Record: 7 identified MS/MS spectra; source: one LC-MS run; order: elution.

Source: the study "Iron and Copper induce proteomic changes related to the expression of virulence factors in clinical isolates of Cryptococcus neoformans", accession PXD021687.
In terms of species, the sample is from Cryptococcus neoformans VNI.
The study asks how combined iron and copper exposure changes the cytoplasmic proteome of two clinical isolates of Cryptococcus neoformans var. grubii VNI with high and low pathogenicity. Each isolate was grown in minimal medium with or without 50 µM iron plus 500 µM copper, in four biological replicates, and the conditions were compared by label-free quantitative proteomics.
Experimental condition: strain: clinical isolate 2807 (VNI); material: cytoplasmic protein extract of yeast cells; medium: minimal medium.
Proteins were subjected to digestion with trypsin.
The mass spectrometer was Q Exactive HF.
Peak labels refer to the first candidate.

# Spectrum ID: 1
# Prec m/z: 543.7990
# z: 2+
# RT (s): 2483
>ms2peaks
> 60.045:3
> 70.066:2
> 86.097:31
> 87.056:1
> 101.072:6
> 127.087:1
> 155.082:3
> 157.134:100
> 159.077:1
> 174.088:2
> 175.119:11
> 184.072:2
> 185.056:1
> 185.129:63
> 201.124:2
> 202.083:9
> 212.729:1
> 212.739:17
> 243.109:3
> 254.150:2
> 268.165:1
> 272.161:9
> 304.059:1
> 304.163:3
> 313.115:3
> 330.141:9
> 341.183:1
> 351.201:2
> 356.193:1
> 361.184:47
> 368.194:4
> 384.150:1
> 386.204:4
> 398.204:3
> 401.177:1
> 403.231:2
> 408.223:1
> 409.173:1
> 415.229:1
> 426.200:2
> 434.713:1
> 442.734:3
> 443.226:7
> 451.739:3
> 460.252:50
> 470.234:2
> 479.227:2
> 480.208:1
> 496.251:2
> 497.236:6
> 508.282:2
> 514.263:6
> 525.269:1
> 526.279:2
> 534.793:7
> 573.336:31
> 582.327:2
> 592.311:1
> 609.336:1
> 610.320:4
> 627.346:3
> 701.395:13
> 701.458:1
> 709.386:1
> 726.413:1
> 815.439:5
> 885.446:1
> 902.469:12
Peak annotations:
  175.119 y1
  304.163 y2
  361.184 y3
  460.252 y4
  573.336 y5
  701.395 y6
  351.201 y6++
  815.439 y7
  408.223 y7++
  902.469 y8
  451.739 y8++
  508.282 y9++
  185.129 b2
  272.161 b3
  386.204 b4
  514.263 b5
  627.346 b6
  726.413 b7
  443.226 y4-NH3
  885.446 y8-NH3
  442.734 y8-H2O++
  254.150 b3-H2O
  368.194 b4-H2O
  496.251 b5-H2O
  497.236 b5-NH3
  609.336 b6-H2O
  610.320 b6-NH3
  709.386 b7-NH3
  157.134 a2
  534.793 prec-H2O++
  174.088 int. SN-CO
  184.072 int. SN-H2O
  201.124 int. LS
  202.083 int. SN
  243.109 int. NQ
  330.141 int. SNQ
  356.193 int. NQI
  60.045 imm(S)
  86.097 imm(L/I)
  87.056 imm(N)
  101.072 imm(Q)
Suggested sequence: ALSNQIVGER
Probability correct: 99%

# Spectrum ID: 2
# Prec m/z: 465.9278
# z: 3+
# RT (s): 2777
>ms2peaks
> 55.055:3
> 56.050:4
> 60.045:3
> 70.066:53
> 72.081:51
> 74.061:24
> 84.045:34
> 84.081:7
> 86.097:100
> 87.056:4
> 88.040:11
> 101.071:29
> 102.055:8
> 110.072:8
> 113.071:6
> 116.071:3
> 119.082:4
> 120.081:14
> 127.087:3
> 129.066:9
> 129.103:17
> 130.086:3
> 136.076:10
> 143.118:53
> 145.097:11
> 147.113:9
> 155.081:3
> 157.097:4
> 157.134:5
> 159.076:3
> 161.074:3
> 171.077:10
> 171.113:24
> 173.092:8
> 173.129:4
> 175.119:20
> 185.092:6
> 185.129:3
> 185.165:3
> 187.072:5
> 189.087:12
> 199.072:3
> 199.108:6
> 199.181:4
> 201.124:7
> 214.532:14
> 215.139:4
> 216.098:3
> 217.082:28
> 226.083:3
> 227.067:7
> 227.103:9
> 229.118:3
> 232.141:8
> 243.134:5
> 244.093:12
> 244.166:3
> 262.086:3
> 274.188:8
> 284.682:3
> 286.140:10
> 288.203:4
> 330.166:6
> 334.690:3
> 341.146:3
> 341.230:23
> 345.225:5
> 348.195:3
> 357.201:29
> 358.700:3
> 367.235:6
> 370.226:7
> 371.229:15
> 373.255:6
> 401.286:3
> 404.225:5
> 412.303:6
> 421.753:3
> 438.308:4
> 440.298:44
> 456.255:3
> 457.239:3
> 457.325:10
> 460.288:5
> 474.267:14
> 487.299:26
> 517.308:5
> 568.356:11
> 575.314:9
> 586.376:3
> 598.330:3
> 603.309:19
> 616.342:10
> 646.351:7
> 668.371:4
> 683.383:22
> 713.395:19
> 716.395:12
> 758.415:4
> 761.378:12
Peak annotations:
  175.119 y1
  274.188 y2
  373.255 y3
  487.299 y4
  616.342 y5
  713.395 y6
  357.201 y6++
  341.230 b3
  440.298 b4
  568.356 b5
  284.682 b5++
  683.383 b6
  598.330 y5-H2O
  348.195 y6-H2O++
  127.087 b2-NH3++
  412.303 a4
  341.146 int. QDP
  70.066 imm(P)
  72.081 imm(V)
  84.045 imm(E-H2O)
  86.097 imm(L/I)
  87.056 imm(N)
  88.040 imm(D)
  101.071 imm(Q)
  102.055 imm(E)
Suggested sequence: RIAVQDPENVVR
Probability correct: 99%
Further peaks fit a co-eluting peptide: TDLEEIGR, charge 2, m/z 466.74; its peaks: b2 217.082, y2 232.141, b3 330.166, y3 345.225, y4 474.267, y5 603.309, y6 716.395

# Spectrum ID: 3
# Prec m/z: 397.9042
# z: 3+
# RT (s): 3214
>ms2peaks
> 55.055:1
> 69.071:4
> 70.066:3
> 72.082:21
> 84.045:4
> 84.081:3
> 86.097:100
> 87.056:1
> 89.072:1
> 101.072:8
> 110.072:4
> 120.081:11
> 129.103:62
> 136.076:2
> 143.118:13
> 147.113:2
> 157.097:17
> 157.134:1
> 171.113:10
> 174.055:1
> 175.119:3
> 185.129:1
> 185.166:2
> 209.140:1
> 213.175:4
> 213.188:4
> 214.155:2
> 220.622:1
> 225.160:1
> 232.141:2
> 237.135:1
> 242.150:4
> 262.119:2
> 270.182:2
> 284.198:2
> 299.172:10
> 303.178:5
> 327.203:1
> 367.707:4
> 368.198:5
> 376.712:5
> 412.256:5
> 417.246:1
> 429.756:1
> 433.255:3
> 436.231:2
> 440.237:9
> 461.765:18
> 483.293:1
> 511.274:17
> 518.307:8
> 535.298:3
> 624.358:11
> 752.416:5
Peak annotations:
  175.119 y1
  232.141 y2
  303.178 y3
  440.237 y4
  220.622 y4++
  511.274 y5
  624.358 y6
  752.416 y7
  376.712 y7++
  433.255 y8++
  461.765 y9++
  518.307 y10++
  157.097 b2
  270.182 b3
  327.203 b4
  368.198 y7-NH3++
  129.103 a2
  143.118 int. IG-CO
  157.134 int. IA-CO
  171.113 int. IG
  185.129 int. IA
  214.155 int. IQ-CO
  242.150 int. IQ
  284.198 int. IGI
  299.172 int. GIQ
  412.256 int. IGIQ
  72.082 imm(V)
  84.045 imm(Q-NH3)
  86.097 imm(L/I)
  101.072 imm(Q)
  110.072 imm(H)
Suggested sequence: GVIGIQIAHAGR
Probability correct: 99%

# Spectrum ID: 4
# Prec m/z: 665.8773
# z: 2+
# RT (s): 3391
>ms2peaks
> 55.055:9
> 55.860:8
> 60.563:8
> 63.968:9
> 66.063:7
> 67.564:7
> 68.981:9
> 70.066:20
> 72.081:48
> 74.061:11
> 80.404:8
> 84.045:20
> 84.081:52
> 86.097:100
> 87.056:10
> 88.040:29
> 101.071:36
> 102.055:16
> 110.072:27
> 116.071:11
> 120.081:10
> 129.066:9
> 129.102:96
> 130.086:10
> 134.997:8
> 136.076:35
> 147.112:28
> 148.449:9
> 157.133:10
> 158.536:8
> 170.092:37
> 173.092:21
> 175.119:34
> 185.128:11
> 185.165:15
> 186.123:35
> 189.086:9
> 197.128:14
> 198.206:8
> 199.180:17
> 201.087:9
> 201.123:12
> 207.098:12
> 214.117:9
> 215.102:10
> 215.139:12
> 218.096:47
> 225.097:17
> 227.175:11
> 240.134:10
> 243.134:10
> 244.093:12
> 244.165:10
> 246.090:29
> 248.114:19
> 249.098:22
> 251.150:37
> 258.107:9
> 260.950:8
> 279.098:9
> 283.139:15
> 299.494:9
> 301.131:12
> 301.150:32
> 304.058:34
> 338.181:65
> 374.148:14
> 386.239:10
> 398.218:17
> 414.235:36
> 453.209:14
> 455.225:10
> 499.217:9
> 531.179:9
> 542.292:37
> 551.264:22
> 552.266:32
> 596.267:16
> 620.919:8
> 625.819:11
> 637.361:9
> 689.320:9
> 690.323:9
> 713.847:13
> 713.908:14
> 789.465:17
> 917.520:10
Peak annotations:
  175.119 y1
  789.465 y6
  917.520 y8
  186.123 b2
  301.150 b3
  414.235 b4
  542.292 b6
  283.139 b3-H2O
  386.239 a4
  70.066 imm(P)
  84.045 imm(Q-NH3)
  84.081 imm(K-NH3)
  86.097 imm(L/I)
  88.040 imm(D)
  101.071 imm(Q)
  136.076 imm(Y)
Suggested sequence: KGDIGAPLYLQR
Probability correct: 90%

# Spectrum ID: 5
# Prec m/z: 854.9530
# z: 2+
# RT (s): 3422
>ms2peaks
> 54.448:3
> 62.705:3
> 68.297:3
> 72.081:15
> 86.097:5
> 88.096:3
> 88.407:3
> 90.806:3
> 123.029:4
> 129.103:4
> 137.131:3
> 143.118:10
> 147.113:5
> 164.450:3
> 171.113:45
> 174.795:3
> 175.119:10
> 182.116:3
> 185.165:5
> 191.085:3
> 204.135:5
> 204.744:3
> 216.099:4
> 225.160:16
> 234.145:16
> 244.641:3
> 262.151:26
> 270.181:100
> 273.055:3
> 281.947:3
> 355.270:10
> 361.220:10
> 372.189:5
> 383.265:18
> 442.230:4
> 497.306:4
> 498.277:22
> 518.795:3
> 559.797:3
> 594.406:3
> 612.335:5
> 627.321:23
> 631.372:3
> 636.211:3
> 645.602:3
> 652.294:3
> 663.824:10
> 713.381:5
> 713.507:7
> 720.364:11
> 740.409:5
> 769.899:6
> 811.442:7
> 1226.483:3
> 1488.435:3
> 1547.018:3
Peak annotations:
  175.119 y1
  262.151 y2
  361.220 y3
  498.277 y4
  627.321 y5
  740.409 y6
  811.442 y7
  663.824 y12++
  720.364 y13++
  769.899 y14++
  171.113 b2
  270.181 b3
  383.265 b4
  497.306 b5
  612.335 b6
  713.381 b7
  143.118 a2
  355.270 a4
  216.099 int. TN
  442.230 int. VIND
  72.081 imm(V)
  86.097 imm(L/I)
Suggested sequence: AVVINDTNAAIEHVSR
Probability correct: 99%

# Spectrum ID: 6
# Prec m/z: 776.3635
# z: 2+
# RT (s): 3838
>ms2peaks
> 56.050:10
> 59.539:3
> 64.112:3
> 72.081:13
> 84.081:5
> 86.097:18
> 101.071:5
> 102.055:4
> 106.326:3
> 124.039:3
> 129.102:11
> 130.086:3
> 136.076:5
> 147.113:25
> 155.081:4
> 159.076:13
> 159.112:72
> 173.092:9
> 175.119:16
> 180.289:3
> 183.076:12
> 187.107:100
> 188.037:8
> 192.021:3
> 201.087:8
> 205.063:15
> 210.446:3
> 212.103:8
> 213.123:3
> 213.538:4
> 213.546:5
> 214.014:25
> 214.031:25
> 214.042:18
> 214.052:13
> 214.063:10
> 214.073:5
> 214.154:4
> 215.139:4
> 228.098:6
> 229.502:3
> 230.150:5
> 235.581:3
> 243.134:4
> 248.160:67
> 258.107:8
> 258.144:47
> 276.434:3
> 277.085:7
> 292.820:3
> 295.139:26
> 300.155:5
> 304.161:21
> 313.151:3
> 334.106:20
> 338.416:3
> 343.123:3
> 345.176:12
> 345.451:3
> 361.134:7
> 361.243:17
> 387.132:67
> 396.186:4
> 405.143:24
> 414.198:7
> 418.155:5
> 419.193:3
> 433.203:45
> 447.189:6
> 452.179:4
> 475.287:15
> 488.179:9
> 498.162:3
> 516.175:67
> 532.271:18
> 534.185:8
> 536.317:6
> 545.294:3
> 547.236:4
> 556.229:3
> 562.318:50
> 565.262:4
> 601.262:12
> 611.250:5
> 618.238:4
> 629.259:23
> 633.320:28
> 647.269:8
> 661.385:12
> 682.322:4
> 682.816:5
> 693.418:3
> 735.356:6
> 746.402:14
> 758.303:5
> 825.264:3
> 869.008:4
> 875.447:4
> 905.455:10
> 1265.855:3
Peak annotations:
  147.113 y1
  248.160 y2
  361.243 y3
  475.287 y4
  562.318 y5
  661.385 y6
  905.455 y8
  201.087 b2
  258.107 b3
  405.143 b4
  534.185 b5
  647.269 b6
  129.102 y1-H2O
  130.086 y1-NH3
  230.150 y2-H2O
  545.294 y5-NH3
  183.076 b2-H2O
  387.132 b4-H2O
  516.175 b5-H2O
  629.259 b6-H2O
  758.303 b7-H2O
  102.055 a1
  173.092 a2
  334.106 int. GM(ox)E
  447.189 int. GM(ox)EI
  72.081 imm(V)
  84.081 imm(K-NH3)
  86.097 imm(L/I)
Suggested sequence: EAGM(ox)EIEDVSNITK
Probability correct: 99%

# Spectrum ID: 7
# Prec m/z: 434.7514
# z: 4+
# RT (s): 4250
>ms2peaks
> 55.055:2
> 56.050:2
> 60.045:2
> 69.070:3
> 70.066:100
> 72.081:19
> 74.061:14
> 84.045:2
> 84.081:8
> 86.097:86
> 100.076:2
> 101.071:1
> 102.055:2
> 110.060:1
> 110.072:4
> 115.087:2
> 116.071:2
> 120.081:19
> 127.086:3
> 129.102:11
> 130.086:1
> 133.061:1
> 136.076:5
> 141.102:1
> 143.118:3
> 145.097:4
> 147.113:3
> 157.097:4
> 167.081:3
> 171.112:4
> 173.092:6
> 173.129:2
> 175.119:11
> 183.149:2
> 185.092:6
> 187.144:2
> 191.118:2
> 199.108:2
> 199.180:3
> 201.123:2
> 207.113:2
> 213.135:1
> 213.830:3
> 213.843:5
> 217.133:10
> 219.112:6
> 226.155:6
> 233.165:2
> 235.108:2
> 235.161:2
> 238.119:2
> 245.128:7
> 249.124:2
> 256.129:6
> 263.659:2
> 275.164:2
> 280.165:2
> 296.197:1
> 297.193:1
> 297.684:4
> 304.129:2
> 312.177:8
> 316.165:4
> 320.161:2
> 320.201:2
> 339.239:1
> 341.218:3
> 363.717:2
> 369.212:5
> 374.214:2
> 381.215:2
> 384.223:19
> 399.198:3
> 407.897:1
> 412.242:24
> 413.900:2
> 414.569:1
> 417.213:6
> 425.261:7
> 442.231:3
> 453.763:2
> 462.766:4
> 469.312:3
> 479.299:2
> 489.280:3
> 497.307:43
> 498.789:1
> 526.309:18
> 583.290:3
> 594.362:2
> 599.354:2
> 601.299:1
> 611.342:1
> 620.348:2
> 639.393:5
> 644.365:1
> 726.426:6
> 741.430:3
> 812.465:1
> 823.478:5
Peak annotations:
  175.119 y1
  312.177 y2
  425.261 y3
  213.135 y3++
  526.309 y4
  263.659 y4++
  639.393 y5
  320.201 y5++
  726.426 y6
  363.717 y6++
  823.478 y7
  412.242 y7++
  275.164 y7+++
  462.766 y8++
  620.348 y11++
  413.900 y11+++
  226.155 b2
  157.097 b3++
  384.223 b4
  497.307 b5
  594.362 b6
  297.684 b6++
  741.430 b7
  812.465 b8
  453.763 y8-H2O++
  489.280 y9-H2O++
  611.342 y11-H2O++
  479.299 b5-H2O
  469.312 a5
  145.097 int. AT-CO
  167.081 int. PS-H2O
  171.112 int. TP-CO
  173.092 int. AT
  173.129 int. SI-CO
  185.092 int. PS
  191.118 int. FA-CO
  199.108 int. TP
  201.123 int. SI
  217.133 int. PF-CO
  219.112 int. FA
  238.119 int. PSA-H2O
  245.128 int. PF
  256.129 int. PSA
  316.165 int. PFA
  320.161 int. FAT
  369.212 int. PSAI
  417.213 int. PFAT
  601.299 int. PFATPS
  60.045 imm(S)
  70.066 imm(P)
  74.061 imm(T)
  84.081 imm(K-NH3)
  86.097 imm(L/I)
  110.072 imm(H)
  120.081 imm(F)
Suggested sequence: KPSAIPFATPSITIHR
Probability correct: 99%